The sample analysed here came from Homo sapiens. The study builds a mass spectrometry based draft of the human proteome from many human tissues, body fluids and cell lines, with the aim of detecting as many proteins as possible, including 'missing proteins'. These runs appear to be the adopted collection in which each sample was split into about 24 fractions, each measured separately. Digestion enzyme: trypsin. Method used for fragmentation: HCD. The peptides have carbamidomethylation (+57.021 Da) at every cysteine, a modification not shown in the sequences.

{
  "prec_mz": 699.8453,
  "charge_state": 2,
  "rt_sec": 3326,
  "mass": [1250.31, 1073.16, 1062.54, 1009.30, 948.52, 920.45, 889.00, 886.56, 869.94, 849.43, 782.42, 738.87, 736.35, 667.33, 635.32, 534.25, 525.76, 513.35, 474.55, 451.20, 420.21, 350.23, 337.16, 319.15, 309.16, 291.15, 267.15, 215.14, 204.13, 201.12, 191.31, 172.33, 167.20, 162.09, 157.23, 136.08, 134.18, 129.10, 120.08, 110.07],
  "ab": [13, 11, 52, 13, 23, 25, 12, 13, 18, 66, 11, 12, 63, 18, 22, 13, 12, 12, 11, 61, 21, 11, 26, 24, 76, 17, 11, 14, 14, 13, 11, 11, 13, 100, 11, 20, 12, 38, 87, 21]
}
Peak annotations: y2 (204.13); y4 (420.21); y5 (534.25); y7 (736.35); y8 (849.43); y10 (1062.54); b2 (337.16); b3 (451.20); y1-18 (129.10); b2-18 (319.15); a1 (162.09); a2 (309.16); int. LT (215.14); immonium F (120.08)
Likeliest peptide: [Acetyl]-FFNVLTTNTDGK (high)
Calculated monoisotopic mass: 1397.6827 Da; Precursor error: -4.7 ppm; Protein match: Gamma-glutamyl hydrolase (GGH, Q92820); Residues the ladder does not order: F1-F2, T9-D10, G11-K12